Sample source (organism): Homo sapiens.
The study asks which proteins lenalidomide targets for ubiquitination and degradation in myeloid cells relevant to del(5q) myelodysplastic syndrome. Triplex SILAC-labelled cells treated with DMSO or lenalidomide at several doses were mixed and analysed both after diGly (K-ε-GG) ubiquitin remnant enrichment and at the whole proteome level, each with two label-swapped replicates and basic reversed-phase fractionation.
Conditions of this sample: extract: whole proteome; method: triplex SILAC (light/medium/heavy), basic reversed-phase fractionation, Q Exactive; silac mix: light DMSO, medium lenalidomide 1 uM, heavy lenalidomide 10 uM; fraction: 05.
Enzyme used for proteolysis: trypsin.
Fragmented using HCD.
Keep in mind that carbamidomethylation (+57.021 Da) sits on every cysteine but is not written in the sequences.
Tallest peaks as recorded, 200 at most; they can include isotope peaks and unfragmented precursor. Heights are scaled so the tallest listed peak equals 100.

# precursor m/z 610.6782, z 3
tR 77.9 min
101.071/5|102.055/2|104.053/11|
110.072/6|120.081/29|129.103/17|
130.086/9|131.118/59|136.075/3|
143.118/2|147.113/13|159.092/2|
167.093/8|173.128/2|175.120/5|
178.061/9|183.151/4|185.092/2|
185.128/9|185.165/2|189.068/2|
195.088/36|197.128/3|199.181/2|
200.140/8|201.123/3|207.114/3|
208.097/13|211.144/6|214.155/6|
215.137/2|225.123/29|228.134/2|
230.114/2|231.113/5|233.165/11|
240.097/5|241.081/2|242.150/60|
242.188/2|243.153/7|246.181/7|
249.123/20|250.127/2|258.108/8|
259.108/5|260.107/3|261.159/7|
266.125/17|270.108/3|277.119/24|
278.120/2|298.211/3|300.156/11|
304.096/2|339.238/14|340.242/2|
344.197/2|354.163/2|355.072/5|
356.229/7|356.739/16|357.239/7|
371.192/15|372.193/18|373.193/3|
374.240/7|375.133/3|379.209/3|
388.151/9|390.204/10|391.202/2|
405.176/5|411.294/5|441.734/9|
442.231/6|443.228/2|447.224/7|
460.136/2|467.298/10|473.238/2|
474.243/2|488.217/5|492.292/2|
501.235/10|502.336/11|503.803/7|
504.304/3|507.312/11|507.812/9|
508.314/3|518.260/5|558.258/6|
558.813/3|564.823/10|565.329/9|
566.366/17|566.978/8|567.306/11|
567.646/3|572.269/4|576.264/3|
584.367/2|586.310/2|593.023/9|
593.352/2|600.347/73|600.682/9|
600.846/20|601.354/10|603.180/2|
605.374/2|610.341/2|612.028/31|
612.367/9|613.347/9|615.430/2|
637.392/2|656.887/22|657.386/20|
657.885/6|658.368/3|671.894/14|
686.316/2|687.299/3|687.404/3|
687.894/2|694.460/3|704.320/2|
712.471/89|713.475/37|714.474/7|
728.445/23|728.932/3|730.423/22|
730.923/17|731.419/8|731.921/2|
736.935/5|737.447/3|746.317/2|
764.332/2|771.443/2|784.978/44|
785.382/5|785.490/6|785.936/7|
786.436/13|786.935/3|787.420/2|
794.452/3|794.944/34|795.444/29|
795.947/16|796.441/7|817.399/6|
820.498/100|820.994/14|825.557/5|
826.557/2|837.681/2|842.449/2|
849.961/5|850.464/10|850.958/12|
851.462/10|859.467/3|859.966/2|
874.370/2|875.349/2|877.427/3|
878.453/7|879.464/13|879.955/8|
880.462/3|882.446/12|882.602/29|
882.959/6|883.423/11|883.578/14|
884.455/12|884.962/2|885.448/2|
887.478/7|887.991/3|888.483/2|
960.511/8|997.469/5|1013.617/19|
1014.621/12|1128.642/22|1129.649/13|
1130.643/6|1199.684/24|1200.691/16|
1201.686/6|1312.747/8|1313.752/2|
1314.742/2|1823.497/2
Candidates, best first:
  LQEFLADMGLPLKQVK, probability 99%
PTMs: none
Formula: C84H140N20O23S
Calculated mass: 1829.0121 Da
Mass error: +0.4 ppm
Intensity explained: 57%
Backbone bonds with an ion: 12 of 15
Stretches of unproven order: L1-Q2, M8-G9, P11-L12
Fragment ions: 101.071 -> Q immonium, 102.055 -> E immonium, 104.053 -> M immonium, 120.081 -> F immonium, 129.103 -> y1-H2O, 130.086 -> y1-NH3, 147.113 -> y1, 183.151 -> LP-CO internal, 185.128 -> LA internal, 189.068 -> MG internal, 200.140 -> QV-CO internal, 211.144 -> LP internal, 214.155 -> a2, 225.123 -> b2-NH3, 228.134 -> QV internal, 230.114 -> QE-CO internal, 233.165 -> FL-CO internal, 240.097 -> QE-H2O internal, 242.150 -> b2, 242.188 -> LK internal, 243.153 -> b2 13C, 246.181 -> y2, 249.123 -> EF-CO internal, 250.127 -> EF-CO internal 13C, 258.108 -> QE internal, 259.108 -> EF-H2O internal, 261.159 -> FL internal, 277.119 -> EF internal, 278.120 -> EF internal 13C, 300.156 -> LAD internal, 304.096 -> DMG internal, 339.238 -> PLK internal, 340.242 -> PLK internal 13C, 354.163 -> b3-NH3, 356.229 -> y3-H2O, 356.739 -> y6++, 357.239 -> y6++ 13C, 371.192 -> b3, 372.193 -> EFL-H2O internal, 373.193 -> EFL-H2O internal 13C, 374.240 -> y3, 375.133 -> ADMG internal, 390.204 -> EFL internal, 405.176 -> QEF internal, 447.224 -> FLAD internal, 467.298 -> PLKQ internal, 501.235 -> b4-NH3, 502.336 -> y4, 507.312 -> y9++, 507.812 -> y9++ 13C, 508.314 -> y9++ 13C2, 518.260 -> b4, 564.823 -> y10++, 565.329 -> y10++ 13C, 566.366 -> PLKQV internal, 600.347 -> y11++, 600.846 -> y11++ 13C, 656.887 -> y12++, 657.386 -> y12++ 13C, 657.885 -> y12++ 13C2, 712.471 -> y6, 713.475 -> y6 13C, 714.474 -> y6 13C2, 730.423 -> y13++, 730.923 -> y13++ 13C, 731.419 -> y13++ 13C2, 731.921 -> y13++ 13C3, 785.936 -> y14-H2O++, 786.436 -> y14-NH3++, 786.935 -> y14-NH3++ 13C, 794.944 -> y14++, 795.444 -> y14++ 13C, 795.947 -> y14++ 13C2, 817.399 -> b7, 825.557 -> y7, 826.557 -> y7 13C, 842.449 -> b15++, 849.961 -> y15-H2O++, 850.464 -> y15-NH3++, 1013.617 -> y9, 1014.621 -> y9 13C, 1128.642 -> y10, 1129.649 -> y10 13C, 1130.643 -> y10 13C2, 1199.684 -> y11, 1200.691 -> y11 13C, 1201.686 -> y11 13C2